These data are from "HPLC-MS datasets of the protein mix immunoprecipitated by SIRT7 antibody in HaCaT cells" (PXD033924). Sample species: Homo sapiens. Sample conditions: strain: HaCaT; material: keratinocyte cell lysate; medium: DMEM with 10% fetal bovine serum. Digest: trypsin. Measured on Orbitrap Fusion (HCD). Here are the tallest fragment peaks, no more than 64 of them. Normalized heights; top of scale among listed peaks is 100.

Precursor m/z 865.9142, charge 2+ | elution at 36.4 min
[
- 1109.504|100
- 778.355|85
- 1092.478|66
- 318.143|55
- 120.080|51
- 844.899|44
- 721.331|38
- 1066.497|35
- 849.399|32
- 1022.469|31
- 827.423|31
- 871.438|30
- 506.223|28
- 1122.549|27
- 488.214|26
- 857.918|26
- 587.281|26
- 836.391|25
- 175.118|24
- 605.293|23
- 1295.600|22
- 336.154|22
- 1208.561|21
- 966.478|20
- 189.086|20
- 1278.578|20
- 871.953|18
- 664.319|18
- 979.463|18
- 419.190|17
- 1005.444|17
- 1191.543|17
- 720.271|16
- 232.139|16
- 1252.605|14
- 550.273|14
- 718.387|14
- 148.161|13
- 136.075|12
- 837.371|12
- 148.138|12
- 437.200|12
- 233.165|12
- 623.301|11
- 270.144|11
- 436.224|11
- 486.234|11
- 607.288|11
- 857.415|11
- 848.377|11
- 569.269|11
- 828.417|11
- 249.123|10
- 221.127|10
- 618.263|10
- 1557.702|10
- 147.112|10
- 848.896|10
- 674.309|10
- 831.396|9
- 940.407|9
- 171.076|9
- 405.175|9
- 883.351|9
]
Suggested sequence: TSFTSVSRSGGGGGGGFGR - 0.99
Mods: none | Monoisotopic mass: 1729.8132 Da | Mass error: +0.4 ppm | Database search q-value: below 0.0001 | Source protein: Keratin, type II cytoskeletal 5 (KRT5, P13647) | Location: 30-48 | Residues whose order the peaks leave open: T1-S2, S5-V6, S7-S9, G16-F17
Annotation: 120.080 = F immonium | 171.076 = b2-H2O | 175.118 = y1 | 189.086 = b2 | 221.127 = int FT-CO | 232.139 = y2 | 249.123 = int FT | 318.143 = b3-H2O | 336.154 = b3 | 419.190 = b4-H2O | 436.224 = y4 | 437.200 = b4 | 506.223 = b5-H2O | 550.273 = y6 | 605.293 = b6-H2O | 607.288 = y7 | 623.301 = b6 | 664.319 = y8 | 721.331 = y9 | 778.355 = y10 | 849.399 = b8-NH3 | 1278.578 = b15-NH3 | 1295.600 = b15